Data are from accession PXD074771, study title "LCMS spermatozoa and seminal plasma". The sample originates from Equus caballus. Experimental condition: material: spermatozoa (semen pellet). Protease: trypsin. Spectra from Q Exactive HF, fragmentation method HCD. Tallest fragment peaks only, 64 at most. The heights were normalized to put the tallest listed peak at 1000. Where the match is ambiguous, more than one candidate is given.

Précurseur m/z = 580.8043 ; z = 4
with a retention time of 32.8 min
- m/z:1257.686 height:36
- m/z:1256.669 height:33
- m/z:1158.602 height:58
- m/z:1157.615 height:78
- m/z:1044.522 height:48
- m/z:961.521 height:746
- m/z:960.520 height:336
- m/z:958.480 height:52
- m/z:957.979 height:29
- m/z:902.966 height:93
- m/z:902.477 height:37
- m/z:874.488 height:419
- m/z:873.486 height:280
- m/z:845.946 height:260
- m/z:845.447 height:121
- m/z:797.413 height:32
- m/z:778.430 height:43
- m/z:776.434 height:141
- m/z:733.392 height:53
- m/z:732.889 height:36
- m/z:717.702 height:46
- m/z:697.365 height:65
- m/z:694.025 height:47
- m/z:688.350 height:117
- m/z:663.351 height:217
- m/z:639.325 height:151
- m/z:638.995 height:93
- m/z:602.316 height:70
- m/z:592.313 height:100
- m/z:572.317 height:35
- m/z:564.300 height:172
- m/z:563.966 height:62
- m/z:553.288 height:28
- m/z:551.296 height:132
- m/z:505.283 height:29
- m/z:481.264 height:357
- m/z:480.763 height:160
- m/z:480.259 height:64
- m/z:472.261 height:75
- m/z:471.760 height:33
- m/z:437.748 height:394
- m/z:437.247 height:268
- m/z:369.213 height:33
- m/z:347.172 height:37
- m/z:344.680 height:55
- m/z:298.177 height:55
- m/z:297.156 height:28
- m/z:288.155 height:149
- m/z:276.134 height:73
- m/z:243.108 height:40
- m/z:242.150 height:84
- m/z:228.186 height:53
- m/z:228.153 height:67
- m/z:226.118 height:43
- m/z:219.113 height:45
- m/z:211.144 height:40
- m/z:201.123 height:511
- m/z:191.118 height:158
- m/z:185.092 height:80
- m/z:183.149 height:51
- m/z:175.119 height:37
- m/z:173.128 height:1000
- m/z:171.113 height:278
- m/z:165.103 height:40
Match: AVAFQNPQAHVIENLHAAAYR
P(correct): 0.90
Modifications: none
Chemical formula: C104H158N32O29
Monoisotopic mass: 2319.1872 Da
Mass error: +0.4 ppm
Cleavages seen: 13 of 20
Precursor neutral mass: 2319.188 Da
Ions assigned: b2 = 171.113 | y1 = 175.119 | b3 = 242.150 | y6++ = 344.680 | y4 = 480.259 | y5 = 551.296 | y15+++ = 563.966 | y6 = 688.350 | y12++ = 697.365 | y13++ = 732.889 | y13++ iso1 = 733.392 | y15++ = 845.447 | y16++ = 902.477 | y17-NH3++ = 957.979 | y17-NH3++ iso1 = 958.480 | y9 = 1044.522 | y10 = 1157.615 | y11 = 1256.669
Likely also present: TVSPLASNMLK [z=2] - b2 = 201.123 | b3 = 288.155 | y4 = 505.283 | y5 = 592.313 | y6 = 663.351 | y7 = 776.434 | y8 = 873.486 | y9 = 960.520